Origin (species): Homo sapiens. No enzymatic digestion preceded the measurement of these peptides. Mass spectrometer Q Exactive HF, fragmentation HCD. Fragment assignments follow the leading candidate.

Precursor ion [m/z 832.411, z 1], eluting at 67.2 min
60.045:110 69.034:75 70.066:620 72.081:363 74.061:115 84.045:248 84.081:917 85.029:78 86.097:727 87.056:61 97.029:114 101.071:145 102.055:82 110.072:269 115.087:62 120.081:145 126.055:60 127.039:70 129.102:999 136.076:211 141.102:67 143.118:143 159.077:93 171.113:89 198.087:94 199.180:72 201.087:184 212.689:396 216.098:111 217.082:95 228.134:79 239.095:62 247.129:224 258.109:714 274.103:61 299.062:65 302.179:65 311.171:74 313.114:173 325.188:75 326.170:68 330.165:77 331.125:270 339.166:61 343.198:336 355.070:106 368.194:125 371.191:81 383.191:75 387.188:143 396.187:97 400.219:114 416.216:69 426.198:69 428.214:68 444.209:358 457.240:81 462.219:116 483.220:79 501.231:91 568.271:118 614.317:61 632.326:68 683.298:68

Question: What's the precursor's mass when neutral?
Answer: Applying (m/z − 1.00728) × 1 yields 831.404 Da.

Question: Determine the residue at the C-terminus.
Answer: Leucine or isoleucine, written L/I.

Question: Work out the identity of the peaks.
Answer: y2 = 247.13, y5 = 462.22, y7 = 632.33, b2 = 201.09, b3 = 258.11, b4 = 371.19, b5 = 428.21, y3-18 = 330.17, y4-18 = 387.19, y5-18 = 444.21, y7-18 = 614.32, b7-18 = 568.27, b8-18 = 683.30, a4 = 343.20, a5 = 400.22, int. GGT-18 = 198.09, int. GGT = 216.10, int. GLG = 228.13, int. GTD = 274.10, int. GGTD = 331.13, T immonium = 74.06, E-18 immonium = 84.05, L/I immonium = 86.10, E immonium = 102.06

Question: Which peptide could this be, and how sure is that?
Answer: AEGLGGTDL, 0.99